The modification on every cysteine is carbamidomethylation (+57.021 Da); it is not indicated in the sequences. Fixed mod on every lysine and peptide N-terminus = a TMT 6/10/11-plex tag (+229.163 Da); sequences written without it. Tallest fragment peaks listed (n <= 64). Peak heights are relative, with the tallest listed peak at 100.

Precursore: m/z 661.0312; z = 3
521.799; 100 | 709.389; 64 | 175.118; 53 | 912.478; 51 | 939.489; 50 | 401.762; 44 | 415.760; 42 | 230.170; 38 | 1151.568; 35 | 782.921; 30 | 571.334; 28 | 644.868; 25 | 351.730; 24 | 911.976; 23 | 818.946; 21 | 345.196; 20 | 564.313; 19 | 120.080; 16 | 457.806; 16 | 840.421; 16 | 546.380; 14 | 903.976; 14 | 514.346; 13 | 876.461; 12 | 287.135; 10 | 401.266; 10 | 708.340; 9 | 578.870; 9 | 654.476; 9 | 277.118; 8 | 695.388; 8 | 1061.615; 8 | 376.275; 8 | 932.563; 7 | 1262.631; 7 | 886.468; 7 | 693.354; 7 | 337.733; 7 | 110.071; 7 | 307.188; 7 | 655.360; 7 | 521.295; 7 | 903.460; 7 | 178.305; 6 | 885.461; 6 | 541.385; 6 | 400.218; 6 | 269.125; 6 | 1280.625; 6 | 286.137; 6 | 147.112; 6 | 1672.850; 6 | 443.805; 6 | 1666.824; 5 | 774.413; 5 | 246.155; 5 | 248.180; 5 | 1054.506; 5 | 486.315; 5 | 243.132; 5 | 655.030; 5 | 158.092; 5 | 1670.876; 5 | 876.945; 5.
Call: DKQPDVFEFLER
Estimated confidence: 0.99
Mass error: -0.2 ppm | Intensity explained: 63% | Backbone bonds with an ion: 9 of 11 | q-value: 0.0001 | Source protein: CCAAT/enhancer-binding protein zeta (Cebpz, P53569) | Protein positions: 161-172 | Observed mass: 1980.072 Da | Residues the ladder does not order: P4-D5, L10-E11
Peaks accounted for:
175.12: y1
564.31: y4
693.35: y5
840.42: y6
939.49: y7
1151.57: y9
818.95: y11^2
345.20: b1
351.73: b2^2
415.76: b3^2
521.80: b5^2
571.33: b6^2
644.87: b7^2
709.39: b8^2
782.92: b9^2
903.98: b11^2
158.09: y1-NH3
287.14: y2-NH3
400.22: y3-NH3
774.41: b9-NH3^2
655.03: parent-H2O^3
655.36: parent-NH3^3
243.13: internal-LE
277.12: internal-FE
120.08: F immonium
230.17: tag ion

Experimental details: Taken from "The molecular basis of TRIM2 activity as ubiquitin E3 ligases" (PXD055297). The study's record names Homo sapiens and Mus musculus. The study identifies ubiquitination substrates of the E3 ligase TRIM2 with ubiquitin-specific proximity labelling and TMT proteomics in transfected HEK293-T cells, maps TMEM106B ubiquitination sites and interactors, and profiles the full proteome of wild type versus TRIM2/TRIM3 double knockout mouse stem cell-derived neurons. Digestion enzyme: trypsin. The spectra were recorded with HCD fragmentation.